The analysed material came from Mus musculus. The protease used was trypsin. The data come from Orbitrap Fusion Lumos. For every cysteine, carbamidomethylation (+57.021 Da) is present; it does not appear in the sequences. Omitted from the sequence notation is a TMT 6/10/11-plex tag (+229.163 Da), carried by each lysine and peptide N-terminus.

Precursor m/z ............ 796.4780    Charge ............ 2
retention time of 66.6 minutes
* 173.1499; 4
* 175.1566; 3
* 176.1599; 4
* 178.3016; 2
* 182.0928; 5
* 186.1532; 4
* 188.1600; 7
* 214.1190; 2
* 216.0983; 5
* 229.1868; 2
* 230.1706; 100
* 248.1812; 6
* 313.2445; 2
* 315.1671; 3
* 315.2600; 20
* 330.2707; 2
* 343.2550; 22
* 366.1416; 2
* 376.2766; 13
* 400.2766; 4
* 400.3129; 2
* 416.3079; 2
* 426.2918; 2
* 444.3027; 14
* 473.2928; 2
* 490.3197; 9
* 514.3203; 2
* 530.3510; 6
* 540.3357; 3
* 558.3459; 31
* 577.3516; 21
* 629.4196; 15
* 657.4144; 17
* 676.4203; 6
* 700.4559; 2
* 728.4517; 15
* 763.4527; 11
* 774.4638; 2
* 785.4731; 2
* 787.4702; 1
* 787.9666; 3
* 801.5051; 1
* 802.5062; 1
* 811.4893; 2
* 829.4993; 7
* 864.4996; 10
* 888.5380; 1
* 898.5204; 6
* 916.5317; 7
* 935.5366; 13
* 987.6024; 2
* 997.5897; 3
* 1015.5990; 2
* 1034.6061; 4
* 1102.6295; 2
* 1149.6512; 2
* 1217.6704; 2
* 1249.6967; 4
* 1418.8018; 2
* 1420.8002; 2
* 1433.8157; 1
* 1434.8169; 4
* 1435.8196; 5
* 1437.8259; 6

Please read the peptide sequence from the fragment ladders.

Neutral mass 1590.941 Da (precursor m/z 796.4780, 2+).

From a start of water plus a proton (19.018), the y ions read from the C-terminal end:
y1 376.2766: +357.2588 = K(+229.16)
y2 490.3197: +114.0431 = N
y3 577.3516: +87.0319 = S
y4 676.4203: +99.0687 = V
y5 763.4527: +87.0324 = S
y6 864.4996: +101.0469 = T
y7 935.5366: +71.0370 = A
y8 1034.6061: +99.0695 = V
y10 1249.6967: +215.0906 = tentatively N + T, or Q + S, order unknown
Mass difference, last y ion to MH+: 342.25 = L/I with the terminal +229.16

b ions read from the N-terminal end; the starting point is a proton (1.007):
b1 343.2550: +342.2477 = L/I with the terminal +229.16
b2 444.3027: +101.0477 = T
b3 558.3459: +114.0432 = N
b4 657.4144: +99.0685 = V
b5 728.4517: +71.0373 = A
b6 829.4993: +101.0476 = T
b7 916.5317: +87.0324 = S
b8 1015.5990: +99.0673 = V
b9 1102.6295: +87.0305 = S
End of the b ladder to MH+ - H2O: 471.31 = tentatively K(+229.16) + N, order unknown

The peptide LTNVATSVSNK is the match, with a theoretical mass of 1590.935 Da. The ladders do not distinguish L from I.

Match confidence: near certain
Matched peaks: {"int. NV": 214.1190, "int. TN": 216.0983, "intact tag": 230.1706, "int. TNV": 315.1671, "a1": 315.2600, "b1": 343.2550, "y1": 376.2766, "a2": 416.3079, "b2-H2O": 426.2918, "b2": 444.3027, "y2-NH3": 473.2928, "y2": 490.3197, "a3": 530.3510, "b3-H2O": 540.3357, "b3": 558.3459, "y3": 577.3516, "a4": 629.4196, "b4": 657.4144, "y4": 676.4203, "a5": 700.4559, "b5": 728.4517, "y5": 763.4527, "precursor-H2O++": 787.4702, "precursor-NH3++": 787.9666, "a6": 801.5051, "a6 isotope": 802.5062, "b6-H2O": 811.4893, "b6": 829.4993, "y6": 864.4996, "a7": 888.5380, "b7-H2O": 898.5204, "b7": 916.5317, "y7": 935.5366, "a8": 987.6024, "b8-H2O": 997.5897, "b8": 1015.5990, "y8": 1034.6061, "b9": 1102.6295, "y10": 1249.6967}